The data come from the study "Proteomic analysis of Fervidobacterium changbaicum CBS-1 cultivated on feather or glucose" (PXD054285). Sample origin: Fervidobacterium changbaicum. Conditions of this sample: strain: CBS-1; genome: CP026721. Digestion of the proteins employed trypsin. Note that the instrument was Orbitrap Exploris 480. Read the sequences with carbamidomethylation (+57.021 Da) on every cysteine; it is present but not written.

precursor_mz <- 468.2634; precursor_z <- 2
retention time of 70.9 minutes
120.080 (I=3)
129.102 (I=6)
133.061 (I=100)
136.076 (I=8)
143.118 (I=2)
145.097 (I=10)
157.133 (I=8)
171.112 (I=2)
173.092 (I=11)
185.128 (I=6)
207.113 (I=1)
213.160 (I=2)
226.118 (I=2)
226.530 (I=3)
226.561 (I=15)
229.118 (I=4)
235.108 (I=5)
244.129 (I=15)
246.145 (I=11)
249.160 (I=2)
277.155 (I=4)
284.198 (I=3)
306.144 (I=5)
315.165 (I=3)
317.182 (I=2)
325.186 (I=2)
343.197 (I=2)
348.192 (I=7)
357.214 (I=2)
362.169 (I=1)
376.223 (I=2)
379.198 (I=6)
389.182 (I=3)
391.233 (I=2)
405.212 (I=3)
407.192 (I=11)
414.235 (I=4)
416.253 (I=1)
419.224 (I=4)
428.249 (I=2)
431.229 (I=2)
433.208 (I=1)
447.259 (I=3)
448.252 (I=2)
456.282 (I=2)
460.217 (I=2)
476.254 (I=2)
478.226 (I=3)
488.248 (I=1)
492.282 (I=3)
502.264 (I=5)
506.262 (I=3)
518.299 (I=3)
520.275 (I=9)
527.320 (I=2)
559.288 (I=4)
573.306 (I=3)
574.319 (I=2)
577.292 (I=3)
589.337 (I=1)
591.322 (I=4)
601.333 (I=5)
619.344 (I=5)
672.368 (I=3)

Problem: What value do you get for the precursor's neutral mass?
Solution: 934.512 Da = 2 × (m/z − 1.00728).

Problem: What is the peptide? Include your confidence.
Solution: TAAYIVAIN (very high)

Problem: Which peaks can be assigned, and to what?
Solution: 133.06 = y1, 136.08 = imm. Y, 143.12 = internal-VA-CO, 145.10 = a2, 157.13 = internal-AI-CO, 171.11 = internal-VA, 173.09 = b2, 185.13 = internal-AI, 207.11 = internal-AY-CO, 213.16 = internal-IV, 226.12 = b3-H2O, 229.12 = y2-NH3, 235.11 = internal-AY, 244.13 = b3, 246.15 = y2, 249.16 = internal-YI-CO, 277.16 = internal-YI, 284.20 = internal-IVA, 306.14 = internal-AAY, 317.18 = y3, 348.19 = internal-AYI, 376.22 = internal-YIV, 379.20 = a4, 389.18 = b4-H2O, 407.19 = b4, 416.25 = y4, 447.26 = internal-AYIV, 492.28 = a5, 502.26 = b5-H2O, 520.28 = b5, 601.33 = b6-H2O, 619.34 = b6, 672.37 = b7-H2O

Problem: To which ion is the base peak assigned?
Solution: Identity of m/z 133.061: y1 - the last residue (N), charge 1+.

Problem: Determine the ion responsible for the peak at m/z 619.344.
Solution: The m/z 619.344 peak is b6, meaning the first 6 residues (TAAYIV), charge 1+.

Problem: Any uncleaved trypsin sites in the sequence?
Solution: No missed sites.

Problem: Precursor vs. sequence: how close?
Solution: The calculated m/z comes out at 468.2635, for an error of -0.1 ppm.